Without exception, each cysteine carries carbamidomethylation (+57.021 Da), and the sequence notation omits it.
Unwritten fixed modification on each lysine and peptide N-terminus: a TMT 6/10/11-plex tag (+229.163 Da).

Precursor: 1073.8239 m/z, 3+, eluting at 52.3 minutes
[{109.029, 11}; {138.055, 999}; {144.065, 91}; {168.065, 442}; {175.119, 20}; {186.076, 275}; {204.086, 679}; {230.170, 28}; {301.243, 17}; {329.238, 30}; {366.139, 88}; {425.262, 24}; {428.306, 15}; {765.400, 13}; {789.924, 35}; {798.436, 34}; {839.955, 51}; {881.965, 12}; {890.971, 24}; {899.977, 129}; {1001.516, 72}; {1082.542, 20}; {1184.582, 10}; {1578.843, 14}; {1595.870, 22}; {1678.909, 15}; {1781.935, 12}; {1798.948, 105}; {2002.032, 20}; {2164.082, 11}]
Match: VVN[Glycan:HexNAc4Hex5]STTGPGEHLR with an M+1 precursor (0.90)
Elemental formula: C127[13C]4H217N24[15N]O67
Calculated monoisotopic mass: 3217.4446 Da
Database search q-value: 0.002
Precursor neutral mass: 3218.450 Da (M+1 peak)
What each peak is: 138.06 HexNAc fragment oxonium, 204.09 HexNAc oxonium, 168.07 HexNAc-2H2O oxonium, 186.08 HexNAc-H2O oxonium, 899.98 Y1^2, 1798.95 Y1, 144.07 HexNAc fragment oxonium, 366.14 HexHexNAc oxonium, 1001.52 Y2^2, 798.44 Y0^2, 329.24 b1, 230.17 intact tag, 425.26 y3, 1595.87 Y0, 2002.03 Y2, 1082.54 Y3^2, 175.12 y1, 301.24 a1, 428.31 b2, 765.40 y7, 2164.08 Y3

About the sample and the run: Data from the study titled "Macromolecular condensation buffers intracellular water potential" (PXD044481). Sampled organism(s): Mus musculus. Primary mouse lung fibroblasts were adapted for two weeks to different temperatures and medium osmolarities to study proteome and phosphoproteome adaptation to changes in water potential. Ten samples (five conditions in duplicate) were TMT-labelled, pooled and fractionated. Conditions of this sample: material: primary lung fibroblasts; tmt channels: control, hypoosmotic, hyperosmotic, low temperature, high temperature (duplicates) mixed in one run. Cleavage enzyme: trypsin. Instrument and fragmentation method: Q Exactive, HCD.